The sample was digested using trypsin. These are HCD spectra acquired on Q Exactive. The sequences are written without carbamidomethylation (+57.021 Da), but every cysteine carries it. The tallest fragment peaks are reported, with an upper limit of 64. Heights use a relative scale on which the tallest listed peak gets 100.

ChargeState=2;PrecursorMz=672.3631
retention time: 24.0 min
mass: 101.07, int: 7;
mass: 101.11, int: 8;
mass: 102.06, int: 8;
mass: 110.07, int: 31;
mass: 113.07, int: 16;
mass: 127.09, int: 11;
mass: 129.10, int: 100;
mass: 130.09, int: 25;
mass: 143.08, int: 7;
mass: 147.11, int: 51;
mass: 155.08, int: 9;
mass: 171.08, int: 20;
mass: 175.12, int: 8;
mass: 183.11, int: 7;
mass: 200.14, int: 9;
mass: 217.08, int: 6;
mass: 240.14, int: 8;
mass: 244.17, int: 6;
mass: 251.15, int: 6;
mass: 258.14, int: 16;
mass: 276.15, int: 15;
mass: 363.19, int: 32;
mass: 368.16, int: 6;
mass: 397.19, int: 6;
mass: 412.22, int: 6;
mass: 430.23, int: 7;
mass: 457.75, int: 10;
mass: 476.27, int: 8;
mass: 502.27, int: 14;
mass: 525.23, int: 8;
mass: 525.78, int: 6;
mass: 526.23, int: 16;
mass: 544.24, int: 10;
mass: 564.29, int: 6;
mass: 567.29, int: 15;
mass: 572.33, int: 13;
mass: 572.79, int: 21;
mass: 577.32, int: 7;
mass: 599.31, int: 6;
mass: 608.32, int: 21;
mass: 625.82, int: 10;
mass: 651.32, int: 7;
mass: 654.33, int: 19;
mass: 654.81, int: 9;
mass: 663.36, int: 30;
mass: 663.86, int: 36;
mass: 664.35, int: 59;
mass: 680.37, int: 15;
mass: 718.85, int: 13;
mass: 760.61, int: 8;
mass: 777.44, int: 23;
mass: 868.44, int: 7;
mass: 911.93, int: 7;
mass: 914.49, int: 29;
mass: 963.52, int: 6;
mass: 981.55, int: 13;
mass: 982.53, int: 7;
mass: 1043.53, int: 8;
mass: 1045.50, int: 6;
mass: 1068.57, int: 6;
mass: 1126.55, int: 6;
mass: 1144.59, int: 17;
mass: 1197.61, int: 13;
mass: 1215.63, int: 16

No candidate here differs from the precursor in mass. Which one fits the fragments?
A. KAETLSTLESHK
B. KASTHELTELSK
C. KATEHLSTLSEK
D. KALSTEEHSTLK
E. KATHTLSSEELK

C
Compare the matched b and y ions: 11 for A, 12 for B, 23 for C, 8 for D and 9 for E.

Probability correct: 99%
Peak labels: {"129.10": "y1-H2O", "664.35": "y6", "147.11": "y1", "663.86": "parent-NH3^2", "363.19": "y3", "110.07": "imm(H)", "663.36": "parent-H2O^2", "914.49": "y8", "130.09": "y1-NH3", "777.44": "y7", "572.79": "y10^2", "608.32": "y11^2", "1144.59": "y10", "258.14": "y2-H2O", "1215.63": "y11", "567.29": "b5", "276.15": "y2", "680.37": "b6", "1197.61": "b11", "981.55": "b9", "457.75": "y8^2", "200.14": "b2", "102.06": "imm(E)", "101.11": "a1", "1043.53": "y9", "476.27": "y4", "577.32": "y5", "183.11": "b2-NH3", "868.44": "b8", "430.23": "b4", "1068.57": "b10", "251.15": "int. HL", "599.31": "b11^2", "963.52": "b9-H2O", "525.78": "b10-H2O^2", "412.22": "b4-H2O", "368.16": "int. TEH", "564.29": "y10-NH3^2", "217.08": "int. SE"}